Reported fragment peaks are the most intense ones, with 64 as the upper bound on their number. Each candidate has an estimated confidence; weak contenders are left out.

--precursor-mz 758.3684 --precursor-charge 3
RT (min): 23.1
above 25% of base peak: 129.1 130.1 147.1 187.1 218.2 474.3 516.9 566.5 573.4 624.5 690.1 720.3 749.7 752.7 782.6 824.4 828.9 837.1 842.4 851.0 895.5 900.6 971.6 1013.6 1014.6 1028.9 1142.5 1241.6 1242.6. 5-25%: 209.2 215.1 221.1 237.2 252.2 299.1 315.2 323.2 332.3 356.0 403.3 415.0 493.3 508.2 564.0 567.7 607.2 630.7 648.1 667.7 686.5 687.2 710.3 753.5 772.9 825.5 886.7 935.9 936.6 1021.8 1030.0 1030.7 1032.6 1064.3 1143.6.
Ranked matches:
  DVTEERPADEVHANHVAANAK | 0.99
Modifications: none; Molecular formula: C94H149N31O35; Error: +0.1 ppm; Intensity explained: 66%; Cleavages seen: 14 of 20; From protein: Medium/long-chain-fatty-acid--CoA/3-oxocholest-4-en-26-oate--CoA ligase (fadD19, A0R4Q2); Residues: 531-551; Species: Mycolicibacterium smegmatis
Interpreted peaks: 147.1 -> y1, 218.2 -> y2, 332.3 -> y3, 403.3 -> y4, 474.3 -> y5, 573.4 -> y6, 710.3 -> y7, 356.0 -> y7++, 824.4 -> y8, 895.5 -> y9, 1032.6 -> y10, 516.9 -> y10++, 566.5 -> y11++, 630.7 -> y12++, 687.2 -> y19+++, 720.3 -> y20+++, 215.1 -> b2, 1013.6 -> b9, 1142.5 -> b10, 1241.6 -> b11, 690.1 -> b12++, 782.6 -> b14++, 900.6 -> b16++, 935.9 -> b17++, 624.5 -> b17+++, 971.6 -> b18++, 1028.9 -> b19++, 1064.3 -> b20++, 129.1 -> y1-H2O, 315.2 -> y3-NH3, 187.1 -> a2, 752.7 -> precursor-H2O+++, 825.5 -> y8 isotope, 1014.6 -> b9 isotope, 1143.6 -> b10 isotope, 1242.6 -> b11 isotope

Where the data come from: organism=Mycolicibacterium smegmatis. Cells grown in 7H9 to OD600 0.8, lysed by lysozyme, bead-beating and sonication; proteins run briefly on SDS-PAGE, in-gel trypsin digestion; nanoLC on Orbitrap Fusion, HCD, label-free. Sample conditions: material: whole cells; medium: Middlebrook 7H9; time: mid-exponential phase (OD600 0.8); genotype: wild type. Proteins were cut into peptides with trypsin. Acquisition was done on Orbitrap Fusion. Fragment tolerance: 0.5 m/z.